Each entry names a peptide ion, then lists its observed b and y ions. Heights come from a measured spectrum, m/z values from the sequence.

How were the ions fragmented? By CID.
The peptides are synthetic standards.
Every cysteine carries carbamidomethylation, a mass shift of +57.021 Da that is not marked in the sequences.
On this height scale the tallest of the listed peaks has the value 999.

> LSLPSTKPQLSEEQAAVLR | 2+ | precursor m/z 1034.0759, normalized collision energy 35
pk 458.309 10 = y4, pk 529.346 10 = y5, pk 599.340 10 = b6, pk 657.404 40 = y6, pk 670.862 20 = y12 2+, pk 727.435 30 = b7, pk 734.910 30 = y13 2+, pk 785.433 30 = y14 2+,
pk 786.447 50 = y7, pk 824.488 10 = b8, pk 840.944 10 = b16 2+, pk 877.476 529 = y16 2+, pk 915.489 30 = y8, pk 934.018 110 = y17 2+, pk 952.546 20 = b9, pk 977.534 20 = y18 2+,
pk 1002.521 140 = y9, pk 1065.630 20 = b10, pk 1115.605 40 = y10, pk 1243.664 20 = y11, pk 1281.705 20 = b12, pk 1340.717 999 = y12, pk 1410.747 20 = b13, pk 1468.812 60 = y13,
pk 1569.859 20 = y14, pk 1656.891 10 = y15, pk 1753.944 30 = y16, pk 1893.033 10 = b18

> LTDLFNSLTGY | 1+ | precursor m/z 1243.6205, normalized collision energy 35
pk 443.250 38 = b4, pk 453.234 13 = y4, pk 540.266 38 = y5, pk 590.318 89 = b5, pk 654.309 266 = y6, pk 704.361 202 = b6, pk 791.393 291 = b7, pk 801.378 228 = y7,
pk 904.477 923 = b8, pk 914.462 152 = y8, pk 1005.525 999 = b9, pk 1029.489 101 = y9, pk 1062.547 670 = b10, pk 1130.536 25 = y10

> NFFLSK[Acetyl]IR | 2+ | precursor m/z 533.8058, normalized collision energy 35
pk 175.119 80 = y1, pk 262.119 300 = b2, pk 288.203 160 = y2, pk 390.208 20 = b6 2+, pk 403.250 50 = y6 2+, pk 409.187 430 = b3, pk 446.750 10 = b7 2+, pk 458.309 130 = y3,
pk 476.784 60 = y7 2+, pk 522.271 230 = b4, pk 545.341 470 = y4, pk 609.303 60 = b5, pk 658.425 490 = y5, pk 779.409 70 = b6, pk 805.493 999 = y6, pk 892.493 120 = b7

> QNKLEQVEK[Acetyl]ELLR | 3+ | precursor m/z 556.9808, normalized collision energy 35
pk 175.119 270 = y1, pk 201.147 10 = y3 2+, pk 242.648 20 = b4 2+, pk 243.109 50 = b2, pk 288.203 749 = y2, pk 307.169 10 = b5 2+, pk 350.721 280 = y5 2+, pk 371.204 130 = b3,
pk 401.287 390 = y3, pk 415.243 300 = y6 2+, pk 420.732 270 = b7 2+, pk 464.777 509 = y7 2+, pk 484.288 50 = b4, pk 485.254 410 = b8 2+, pk 528.806 400 = y8 2+, pk 530.330 999 = y4,
pk 570.306 200 = b9 2+, pk 593.327 50 = y9 2+, pk 613.330 110 = b5, pk 634.828 350 = b10 2+, pk 649.869 50 = y10 2+, pk 691.370 559 = b11 2+, pk 700.435 949 = y5, pk 713.917 290 = y11 2+,
pk 741.389 160 = b6, pk 747.912 470 = b12 2+, pk 770.938 80 = y12 2+, pk 829.478 739 = y6, pk 840.457 100 = b7, pk 928.546 150 = y7, pk 969.500 170 = b8

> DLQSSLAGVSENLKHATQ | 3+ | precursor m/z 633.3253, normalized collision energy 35
pk 229.118 70 = b2, pk 357.177 50 = b3, pk 444.209 30 = b4, pk 470.746 20 = y8 2+, pk 514.262 70 = y9 2+, pk 531.241 20 = b5, pk 563.796 30 = y10 2+, pk 584.315 40 = y5,
pk 592.307 120 = y11 2+, pk 644.325 10 = b6, pk 684.367 190 = y13 2+, pk 697.399 20 = y6, pk 715.362 40 = b7, pk 727.884 140 = y14 2+, pk 771.400 999 = y15 2+, pk 772.384 220 = b8,
pk 811.442 10 = y7, pk 835.429 939 = y16 2+, pk 876.450 90 = b17 2+

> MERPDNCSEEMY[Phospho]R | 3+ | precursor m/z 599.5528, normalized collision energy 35
pk 175.119 71 = y1, pk 257.626 24 = b4 2+, pk 261.090 119 = b2, pk 275.098 71 = y3 2+, pk 315.139 24 = b5 2+, pk 339.619 95 = y4 2+, pk 372.161 143 = b6 2+, pk 404.141 95 = y5 2+,
pk 417.191 285 = b3, pk 418.149 619 = y2, pk 447.657 214 = y6 2+, pk 452.176 690 = b7 2+, pk 495.692 809 = b8 2+, pk 514.244 71 = b4, pk 527.672 238 = y7 2+, pk 549.189 857 = y3,
pk 560.213 999 = b9 2+, pk 584.694 738 = y8 2+, pk 624.735 571 = b10 2+, pk 629.271 143 = b5, pk 678.232 619 = y4, pk 690.255 190 = b11 2+, pk 690.733 500 = y10 2+, pk 743.314 238 = b6,
pk 768.784 571 = y11 2+, pk 807.274 476 = y5, pk 811.770 190 = b12 2+, pk 833.305 119 = y12 2+, pk 894.306 381 = y6, pk 903.345 143 = b7, pk 990.377 119 = b8, pk 1054.337 24 = y7,
pk 1119.419 95 = b9

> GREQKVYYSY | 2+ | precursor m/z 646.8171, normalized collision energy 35
pk 214.130 40 = b2, pk 269.113 340 = y2, pk 300.167 80 = b5 2+, pk 343.172 100 = b3, pk 349.701 40 = b6 2+, pk 431.233 220 = b7 2+, pk 432.177 210 = y3, pk 471.231 350 = b4,
pk 475.735 40 = y7 2+, pk 512.764 709 = b8 2+, pk 556.280 559 = b9 2+, pk 595.240 160 = y4, pk 599.326 460 = b5, pk 694.308 20 = y5, pk 698.394 999 = b6, pk 822.403 70 = y6,
pk 861.458 889 = b7, pk 950.462 50 = y7, pk 1024.521 400 = b8, pk 1079.504 30 = y8, pk 1111.553 20 = b9

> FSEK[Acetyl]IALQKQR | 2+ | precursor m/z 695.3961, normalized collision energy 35
pk 235.108 10 = b2, pk 303.178 160 = y2, pk 359.692 20 = b6 2+, pk 364.150 20 = b3, pk 372.230 20 = y6 2+, pk 416.234 10 = b7 2+, pk 428.772 40 = y7 2+, pk 431.272 250 = y3,
pk 480.263 10 = b8 2+, pk 513.825 290 = y8 2+, pk 534.256 170 = b4, pk 544.311 40 = b9 2+, pk 559.331 380 = y4, pk 578.346 280 = y9 2+, pk 608.340 40 = b10 2+, pk 621.862 260 = y10 2+,
pk 647.340 110 = b5, pk 672.415 430 = y5, pk 718.377 90 = b6, pk 743.452 999 = y6, pk 831.461 100 = b7, pk 856.536 529 = y7, pk 959.520 60 = b8, pk 1026.642 90 = y8,
pk 1087.615 30 = b9, pk 1155.684 50 = y9, pk 1215.673 110 = b10, pk 1242.716 60 = y10

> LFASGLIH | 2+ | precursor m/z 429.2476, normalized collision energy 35
pk 156.077 42 = y1, pk 261.160 442 = b2, pk 269.161 21 = y2, pk 332.197 116 = b3, pk 372.706 32 = y7 2+, pk 382.245 11 = y3, pk 419.229 74 = b4, pk 439.266 74 = y4,
pk 526.298 189 = y5, pk 597.336 999 = y6, pk 702.419 11 = b7, pk 744.404 63 = y7

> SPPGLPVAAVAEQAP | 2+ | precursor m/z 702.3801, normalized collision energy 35
pk 452.250 210 = b5, pk 515.246 190 = y5, pk 614.314 200 = y6, pk 648.372 140 = b7, pk 685.352 90 = y7, pk 719.409 70 = b8, pk 756.389 100 = y8, pk 790.446 240 = b9,
pk 855.457 10 = y9, pk 889.514 420 = b10, pk 952.510 300 = y10, pk 1217.652 999 = b13, pk 1219.668 40 = y13

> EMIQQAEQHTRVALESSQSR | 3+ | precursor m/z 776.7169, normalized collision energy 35
pk 261.090 59 = b2, pk 262.151 24 = y2, pk 347.162 12 = y6 2+, pk 374.174 47 = b3, pk 390.210 47 = y3, pk 403.704 24 = y7 2+, pk 439.222 24 = y8 2+, pk 477.242 82 = y4,
pk 502.233 59 = b4, pk 548.248 35 = b9 2+, pk 564.274 247 = y5, pk 566.807 235 = y10 2+, pk 598.772 47 = b10 2+, pk 617.331 364 = y11 2+, pk 630.292 47 = b5, pk 676.822 270 = b11 2+,
pk 685.860 458 = y12 2+, pk 693.316 364 = y6, pk 701.329 129 = b6, pk 726.357 282 = b12 2+, pk 749.890 635 = y13 2+, pk 761.875 540 = b13 2+, pk 806.400 376 = y7, pk 814.411 599 = y14 2+,
pk 818.417 141 = b14 2+, pk 830.371 59 = b7, pk 849.930 928 = y15 2+, pk 877.437 294 = y8, pk 882.939 282 = b15 2+, pk 913.959 999 = y16 2+, pk 926.455 59 = b16 2+, pk 958.430 47 = b8,
pk 969.971 247 = b17 2+, pk 976.506 106 = y9, pk 977.988 881 = y17 2+, pk 1034.530 212 = y18 2+, pk 1077.516 94 = b19 2+, pk 1095.489 71 = b9, pk 1100.050 35 = y19 2+, pk 1196.536 35 = b10

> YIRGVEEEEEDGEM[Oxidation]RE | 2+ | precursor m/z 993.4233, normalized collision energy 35
pk 433.256 40 = b3, pk 451.197 60 = y3, pk 589.346 20 = b5, pk 637.261 340 = y5, pk 718.388 140 = b6, pk 752.288 40 = y6, pk 847.431 120 = b7, pk 881.331 40 = y7,
pk 911.892 30 = y15 2+, pk 919.897 90 = b15 2+, pk 976.473 70 = b8, pk 1010.373 30 = y8, pk 1105.516 100 = b9, pk 1139.416 40 = y9, pk 1234.559 110 = b10, pk 1268.458 60 = y10,
pk 1349.586 999 = b11, pk 1397.501 10 = y11, pk 1406.607 20 = b12, pk 1535.650 190 = b13, pk 1553.591 40 = y13

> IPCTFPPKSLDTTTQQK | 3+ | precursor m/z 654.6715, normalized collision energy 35
pk 371.175 74 = b3, pk 471.249 74 = b8 2+, pk 472.222 74 = b4, pk 504.278 111 = y4, pk 511.262 37 = y9 2+, pk 514.765 74 = b9 2+, pk 571.307 74 = b10 2+, pk 575.309 37 = y10 2+,
pk 605.325 296 = y5, pk 619.291 370 = b5, pk 623.836 74 = y11 2+, pk 628.821 296 = b11 2+, pk 672.362 814 = y12 2+, pk 706.373 370 = y6, pk 716.344 37 = b6, pk 745.896 185 = y13 2+,
pk 796.420 444 = y14 2+, pk 813.396 111 = b7, pk 821.400 296 = y7, pk 844.422 74 = b15 2+, pk 876.435 999 = y15 2+, pk 908.451 111 = b16 2+, pk 924.962 592 = y16 2+, pk 934.484 111 = y8,
pk 941.491 111 = b8, pk 1021.516 222 = y9

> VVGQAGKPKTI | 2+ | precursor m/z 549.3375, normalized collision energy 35
pk 199.144 200 = b2, pk 233.150 140 = y2, pk 256.166 40 = b3, pk 357.729 20 = y7 2+, pk 361.245 20 = y3, pk 384.224 170 = b4, pk 421.758 50 = y8 2+, pk 433.266 180 = b9 2+,
pk 450.269 999 = y9 2+, pk 455.261 160 = b5, pk 458.297 380 = y4, pk 483.790 629 = b10 2+, pk 499.803 280 = y10 2+, pk 512.283 70 = b6, pk 586.392 60 = y5, pk 640.378 220 = b7,
pk 643.414 490 = y6, pk 714.451 529 = y7, pk 737.430 10 = b8, pk 842.509 40 = y8, pk 865.525 360 = b9, pk 899.531 539 = y9, pk 998.599 10 = y10